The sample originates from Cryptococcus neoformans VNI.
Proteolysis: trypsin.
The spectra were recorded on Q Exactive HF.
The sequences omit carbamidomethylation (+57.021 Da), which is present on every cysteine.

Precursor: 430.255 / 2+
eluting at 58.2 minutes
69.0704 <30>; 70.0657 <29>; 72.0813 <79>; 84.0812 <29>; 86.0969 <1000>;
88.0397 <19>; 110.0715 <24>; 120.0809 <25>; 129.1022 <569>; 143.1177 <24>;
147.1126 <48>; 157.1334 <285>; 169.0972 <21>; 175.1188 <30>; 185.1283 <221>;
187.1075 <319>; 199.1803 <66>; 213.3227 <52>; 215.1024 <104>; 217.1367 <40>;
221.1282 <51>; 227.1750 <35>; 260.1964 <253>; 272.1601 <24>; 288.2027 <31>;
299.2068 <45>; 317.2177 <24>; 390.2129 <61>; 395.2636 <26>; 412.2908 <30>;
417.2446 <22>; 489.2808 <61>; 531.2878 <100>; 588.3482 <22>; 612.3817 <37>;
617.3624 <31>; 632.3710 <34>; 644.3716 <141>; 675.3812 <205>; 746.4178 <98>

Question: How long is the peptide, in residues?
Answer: The peptide has 8 residues.

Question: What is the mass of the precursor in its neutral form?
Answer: Take the m/z, subtract 1.00728, multiply what remains by 2, and you get 858.495 Da.

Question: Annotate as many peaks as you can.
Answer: {"y1": 147.1126, "y3": 390.2129, "y4": 489.2808, "y5": 588.3482, "y6": 675.3812, "y7": 746.4178, "b2": 185.1283, "b3": 272.1601, "y1-18": 129.1022, "a2": 157.1334, "int(SV-18)": 169.0972, "int(SV)": 187.1075, "immonium V": 72.0813, "immonium K-17": 84.0812, "immonium L/I": 86.0969}

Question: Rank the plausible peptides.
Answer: IASVVGWK (confidence 0.99)

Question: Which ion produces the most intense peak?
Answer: m/z 86.0969 is labelled immonium L/I, which refers to the immonium ion of leucine or isoleucine.

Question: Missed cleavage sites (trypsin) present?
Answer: Zero.

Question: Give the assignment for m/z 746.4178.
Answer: m/z: 746.4178 | Ion: y7 | Description: the last 7 residues (ASVVGWK), charge 1+